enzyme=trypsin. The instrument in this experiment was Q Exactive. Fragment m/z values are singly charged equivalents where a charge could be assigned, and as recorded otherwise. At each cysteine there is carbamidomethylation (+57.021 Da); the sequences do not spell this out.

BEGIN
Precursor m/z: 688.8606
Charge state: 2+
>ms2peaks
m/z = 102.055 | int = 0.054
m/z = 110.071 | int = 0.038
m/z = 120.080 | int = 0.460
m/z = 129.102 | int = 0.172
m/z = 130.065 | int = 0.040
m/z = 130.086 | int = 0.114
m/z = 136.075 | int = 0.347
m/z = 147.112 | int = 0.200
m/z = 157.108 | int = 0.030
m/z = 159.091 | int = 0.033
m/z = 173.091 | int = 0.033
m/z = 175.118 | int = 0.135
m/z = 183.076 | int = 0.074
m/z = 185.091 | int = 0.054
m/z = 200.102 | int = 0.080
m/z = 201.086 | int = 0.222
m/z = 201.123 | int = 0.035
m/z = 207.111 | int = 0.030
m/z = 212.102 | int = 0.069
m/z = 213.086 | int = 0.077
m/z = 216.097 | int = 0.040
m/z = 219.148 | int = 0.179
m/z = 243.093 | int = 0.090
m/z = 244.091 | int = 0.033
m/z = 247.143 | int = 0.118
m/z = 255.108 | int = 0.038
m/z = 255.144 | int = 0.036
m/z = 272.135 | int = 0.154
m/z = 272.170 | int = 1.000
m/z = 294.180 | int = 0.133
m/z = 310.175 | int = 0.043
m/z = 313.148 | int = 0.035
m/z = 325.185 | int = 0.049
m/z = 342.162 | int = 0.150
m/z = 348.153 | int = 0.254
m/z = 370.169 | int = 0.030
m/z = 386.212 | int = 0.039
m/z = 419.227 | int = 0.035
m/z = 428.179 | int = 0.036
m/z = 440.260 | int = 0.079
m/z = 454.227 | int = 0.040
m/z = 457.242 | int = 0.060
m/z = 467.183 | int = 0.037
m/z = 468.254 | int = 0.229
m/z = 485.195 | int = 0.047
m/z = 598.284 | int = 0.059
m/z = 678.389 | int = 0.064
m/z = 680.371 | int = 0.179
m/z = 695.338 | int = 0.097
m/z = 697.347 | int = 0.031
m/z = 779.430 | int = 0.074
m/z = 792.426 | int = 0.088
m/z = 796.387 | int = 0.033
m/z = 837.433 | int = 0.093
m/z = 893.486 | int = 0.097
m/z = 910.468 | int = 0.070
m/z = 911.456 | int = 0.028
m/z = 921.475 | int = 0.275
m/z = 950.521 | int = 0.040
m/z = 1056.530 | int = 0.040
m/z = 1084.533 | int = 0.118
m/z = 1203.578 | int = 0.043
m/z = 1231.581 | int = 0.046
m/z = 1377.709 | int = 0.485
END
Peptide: DPNTGIVPVPDPR
Probability: 99%
PTMs: none; Mass error: -2.1 ppm; Matched intensity: 29%; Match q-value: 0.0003
Peak identities: y1-H2O at 157.108, y1 at 175.118, a2 at 185.091, b2 at 213.086, y2-NH3 at 255.144, y2 at 272.170, internal PVP at 294.180, internal PNT at 313.148, y3-NH3 at 370.169, b4 at 428.179, b5-H2O at 467.183, b5 at 485.195, b6 at 598.284, y6 at 680.371, b7 at 697.347, y7 at 779.430, b9 at 893.486